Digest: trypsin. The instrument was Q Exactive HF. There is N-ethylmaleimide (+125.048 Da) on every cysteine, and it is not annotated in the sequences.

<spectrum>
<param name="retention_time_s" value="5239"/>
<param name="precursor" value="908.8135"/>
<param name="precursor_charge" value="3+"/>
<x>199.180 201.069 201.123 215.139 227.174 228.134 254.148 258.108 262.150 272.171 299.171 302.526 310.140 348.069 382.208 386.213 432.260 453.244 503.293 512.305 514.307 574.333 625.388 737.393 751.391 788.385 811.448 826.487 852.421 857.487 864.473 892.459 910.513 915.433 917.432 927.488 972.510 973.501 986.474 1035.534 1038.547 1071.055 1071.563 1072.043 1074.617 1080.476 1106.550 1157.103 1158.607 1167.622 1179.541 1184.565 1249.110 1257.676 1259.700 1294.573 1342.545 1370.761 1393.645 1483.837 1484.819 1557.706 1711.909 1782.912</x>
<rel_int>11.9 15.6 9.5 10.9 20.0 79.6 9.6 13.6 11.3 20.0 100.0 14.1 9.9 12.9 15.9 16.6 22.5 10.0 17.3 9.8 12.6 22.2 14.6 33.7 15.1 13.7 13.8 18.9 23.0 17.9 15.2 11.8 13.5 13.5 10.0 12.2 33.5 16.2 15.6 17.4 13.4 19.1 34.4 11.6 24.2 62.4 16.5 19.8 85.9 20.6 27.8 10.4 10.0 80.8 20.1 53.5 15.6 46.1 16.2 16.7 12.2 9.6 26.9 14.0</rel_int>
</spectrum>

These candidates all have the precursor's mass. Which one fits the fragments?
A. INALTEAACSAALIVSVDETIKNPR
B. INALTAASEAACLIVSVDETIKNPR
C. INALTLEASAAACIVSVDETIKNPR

INALTAASEAACLIVSVDETIKNPR, choice B. b and y ions matched to peaks: 14 for A, 19 for B and 13 for C.

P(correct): 0.99
Peak annotations:
272.171 y(2) +PR
386.213 y(3) +N
514.307 y(4) +K
857.487 y(7) +ETI
972.510 y(8) +D
1071.563 y(9) +V
1158.607 y(10) +S
1257.676 y(11) +V
1370.761 y(12) +I
1483.837 y(13) +L
1711.909 y(14) +C
1782.912 y(15) +A
927.488 y(16)^2+ +A
1035.534 y(18)^2+ +SE
1071.055 y(19)^2+ +A
1106.550 y(20)^2+ +A
1157.103 y(21)^2+ +T
228.134 b(2) +IN
299.171 b(3) +A
199.180 internal LI-CO
215.139 internal LT
227.174 internal LI